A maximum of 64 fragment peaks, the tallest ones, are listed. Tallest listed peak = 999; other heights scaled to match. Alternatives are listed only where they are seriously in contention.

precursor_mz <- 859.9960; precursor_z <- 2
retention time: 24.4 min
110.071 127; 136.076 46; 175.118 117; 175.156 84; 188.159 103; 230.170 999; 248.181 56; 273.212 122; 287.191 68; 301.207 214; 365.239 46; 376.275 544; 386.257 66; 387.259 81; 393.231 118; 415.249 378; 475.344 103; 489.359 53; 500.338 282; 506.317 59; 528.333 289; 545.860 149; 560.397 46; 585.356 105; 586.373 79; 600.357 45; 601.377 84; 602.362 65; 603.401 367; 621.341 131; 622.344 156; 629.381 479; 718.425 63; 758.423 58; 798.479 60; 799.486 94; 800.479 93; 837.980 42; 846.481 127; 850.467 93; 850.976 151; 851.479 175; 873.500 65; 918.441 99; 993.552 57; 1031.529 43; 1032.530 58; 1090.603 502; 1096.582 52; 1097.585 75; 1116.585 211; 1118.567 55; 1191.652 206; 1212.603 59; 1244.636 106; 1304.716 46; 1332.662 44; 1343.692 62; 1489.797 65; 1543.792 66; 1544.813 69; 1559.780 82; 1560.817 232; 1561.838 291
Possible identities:
  (tmt)-ANITPFGADQVK(tmt) 0.99
Mods: a TMT 6/10/11-plex tag on the N-terminus and a TMT 6/10/11-plex tag on K12 | Chemical formula: C72[13C]8H129N17[15N]2O22 | Explained intensity: 59% | Backbone bonds with an ion: 10 of 11 | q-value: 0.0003 | From protein: Solute carrier family 15 member 4 (SLC15A4, A0A8V0ZFZ8) | Location: 181-192 | Organism: Gallus gallus | Observed mass: 1717.977 Da | Order not shown by the fragments: G7-A8
Ions assigned: intact tag = 230.170 | y1 = 376.275 | y8 = 1090.603 | b4 = 629.381 | b2 = 415.249 | y3 = 603.401 | b3 = 528.333 | a3 = 500.338 | b1 = 301.207 | b9 = 1116.585 | y9 = 1191.652 | precursor-17(2+) = 851.479 | y6 = 846.481 | a1 = 273.212 | b10 = 1244.636 | y2 = 475.344 | y3-17 = 586.373 | b6 = 873.500 | y4 = 718.425 | y7 = 993.552

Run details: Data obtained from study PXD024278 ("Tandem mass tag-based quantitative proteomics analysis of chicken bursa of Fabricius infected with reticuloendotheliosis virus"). Sample origin: Gallus gallus. Recorded for this sample: strain: specific-pathogen-free chicken; material: bursa of Fabricius; fraction: 5. The digesting enzyme was trypsin. The spectra come from Q Exactive Plus, and fragmentation was by HCD.